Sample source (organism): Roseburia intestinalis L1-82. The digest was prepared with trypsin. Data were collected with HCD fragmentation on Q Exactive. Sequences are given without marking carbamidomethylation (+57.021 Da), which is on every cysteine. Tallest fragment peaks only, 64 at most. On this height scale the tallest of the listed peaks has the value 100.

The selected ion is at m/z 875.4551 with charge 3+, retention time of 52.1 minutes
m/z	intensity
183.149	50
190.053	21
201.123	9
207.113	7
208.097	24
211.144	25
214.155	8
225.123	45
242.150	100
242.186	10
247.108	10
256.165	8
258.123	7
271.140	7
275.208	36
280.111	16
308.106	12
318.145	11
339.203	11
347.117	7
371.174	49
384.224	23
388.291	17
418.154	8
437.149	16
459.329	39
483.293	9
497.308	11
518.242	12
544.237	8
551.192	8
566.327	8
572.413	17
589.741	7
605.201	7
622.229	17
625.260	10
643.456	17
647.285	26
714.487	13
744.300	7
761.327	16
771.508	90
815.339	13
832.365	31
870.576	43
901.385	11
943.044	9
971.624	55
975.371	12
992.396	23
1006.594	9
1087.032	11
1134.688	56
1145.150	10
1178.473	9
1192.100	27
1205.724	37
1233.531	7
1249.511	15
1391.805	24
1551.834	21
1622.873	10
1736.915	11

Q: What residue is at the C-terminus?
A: That is lysine (K).

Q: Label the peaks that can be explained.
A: 275.208: y2; 388.291: y3; 459.329: y4; 572.413: y5; 643.456: y6; 714.487: y7; 771.508: y8; 870.576: y9; 971.624: y10; 1134.688: y11; 1205.724: y12; 1391.805: y13; 1551.834: y14; 1622.873: y15; 1736.915: y16; 1087.032: y19²⁺; 1192.100: y21²⁺; 242.150: b2; 339.203: b3; 1233.531: b10; 225.123: b2-NH3; 214.155: a2; 183.149: int. PI-CO; 201.123: int. TV; 211.144: int. PI; 242.186: int. IK; 256.165: int. AAI; 258.123: int. WA; 280.111: int. CF-CO; 308.106: int. CF; 347.117: int. CW; 371.174: int. PIC; 418.154: int. ACW; 437.149: int. CFE; 518.242: int. PICF; 551.192: int. CFEN; 647.285: int. PICFE; 761.327: int. PICFEN

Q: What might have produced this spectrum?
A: IQPICFENACWAYTVGAAIAIKK - 0.99

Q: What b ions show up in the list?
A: b2, b3 and b10.